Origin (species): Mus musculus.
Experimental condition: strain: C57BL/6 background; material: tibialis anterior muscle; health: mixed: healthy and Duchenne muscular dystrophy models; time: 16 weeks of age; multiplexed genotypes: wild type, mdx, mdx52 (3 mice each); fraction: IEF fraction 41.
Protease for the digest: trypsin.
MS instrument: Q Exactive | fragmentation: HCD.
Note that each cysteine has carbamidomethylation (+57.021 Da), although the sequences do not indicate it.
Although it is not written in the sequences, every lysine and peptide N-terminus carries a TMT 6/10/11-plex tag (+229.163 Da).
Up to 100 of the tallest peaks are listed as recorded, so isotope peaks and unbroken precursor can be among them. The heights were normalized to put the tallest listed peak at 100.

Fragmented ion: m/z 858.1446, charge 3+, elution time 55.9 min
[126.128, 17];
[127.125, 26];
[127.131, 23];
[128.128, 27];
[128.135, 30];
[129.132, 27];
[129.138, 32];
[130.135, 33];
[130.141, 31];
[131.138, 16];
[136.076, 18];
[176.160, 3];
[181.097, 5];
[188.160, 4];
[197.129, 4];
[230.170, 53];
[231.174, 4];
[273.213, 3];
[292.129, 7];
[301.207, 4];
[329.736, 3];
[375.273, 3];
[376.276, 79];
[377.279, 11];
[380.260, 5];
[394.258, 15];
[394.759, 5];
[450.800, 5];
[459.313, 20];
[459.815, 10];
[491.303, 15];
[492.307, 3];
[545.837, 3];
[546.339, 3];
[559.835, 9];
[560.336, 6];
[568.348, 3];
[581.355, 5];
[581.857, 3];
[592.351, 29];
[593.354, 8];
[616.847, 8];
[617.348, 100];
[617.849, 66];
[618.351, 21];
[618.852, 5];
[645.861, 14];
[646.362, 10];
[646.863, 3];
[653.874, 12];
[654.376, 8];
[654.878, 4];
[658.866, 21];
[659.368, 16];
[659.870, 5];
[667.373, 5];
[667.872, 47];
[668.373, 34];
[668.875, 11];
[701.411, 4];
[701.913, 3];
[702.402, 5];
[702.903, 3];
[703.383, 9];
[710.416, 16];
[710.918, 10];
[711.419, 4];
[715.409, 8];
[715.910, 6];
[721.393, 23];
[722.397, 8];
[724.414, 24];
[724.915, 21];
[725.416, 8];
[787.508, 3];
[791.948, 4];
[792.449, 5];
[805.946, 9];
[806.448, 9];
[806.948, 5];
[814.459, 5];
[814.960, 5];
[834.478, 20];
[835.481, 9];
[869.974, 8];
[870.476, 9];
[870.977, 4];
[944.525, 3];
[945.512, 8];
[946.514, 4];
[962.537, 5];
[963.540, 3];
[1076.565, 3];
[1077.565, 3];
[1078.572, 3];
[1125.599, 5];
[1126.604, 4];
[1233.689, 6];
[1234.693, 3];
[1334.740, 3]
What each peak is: y1 +K = 376.276, y2 +D = 491.303, y3 +T = 592.351, y4 +E = 721.393, y5 +L = 834.478, y6 +Q = 962.537, y7 +Y = 1125.599, b1 +A = 301.207, b2(2+) +K = 329.736, b3 +E = 787.508, b3(2+) = 394.258, b4(2+) +L = 450.800, b5(2+) +W(diox) = 559.835, b6 +D = 1233.689, b6(2+) = 617.348, b7 +T = 1334.740, b7(2+) = 667.872, b8(2+) +L = 724.414, b9(2+) +Y = 805.946, b10(2+) +Q = 869.974, y4-H2O = 703.383, y6-H2O = 944.525, y6-NH3 = 945.512, b7-H2O(2+) = 658.866, b8-H2O(2+) = 715.409, a1 = 273.213, internal-YQ = 292.129, imm Y = 136.076, intact tag = 230.170, reporter = 126.128, reporter = 127.125, reporter = 127.131, reporter = 128.128, reporter = 128.135, reporter = 129.132, reporter = 129.138, reporter = 130.135, reporter = 130.141, reporter = 131.138, intact tag+i = 231.174, y1+i = 377.279, b3(2+)+i = 394.759, y2+i = 492.307, b5(2+)+i = 560.336, y3+i = 593.354, b6(2+)+i = 617.849, b6(2+)+2i = 618.351, b6(2+)+3i = 618.852, b7-H2O(2+)+i = 659.368, b7-H2O(2+)+2i = 659.870, b7(2+)+i = 668.373, b7(2+)+2i = 668.875, b8-H2O(2+)+i = 715.910, y4+i = 722.397, b8(2+)+i = 724.915, b8(2+)+2i = 725.416, b9(2+)+i = 806.448, b9(2+)+2i = 806.948, y5+i = 835.481, b10(2+)+i = 870.476, b10(2+)+2i = 870.977, y6-NH3+i = 946.514, y6+i = 963.540, y7+i = 1126.604, b6+i = 1234.693
Peptide: AKELW(diox)DTLYQLETDK
Confidence: 0.90
Competing matches: none close
Modifications: dioxidation on W5
Error: +3.1 ppm
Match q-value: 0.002
From protein: Troponin T, fast skeletal muscle (Tnnt3, Q9QZ47)
Residues the ladder does not order: none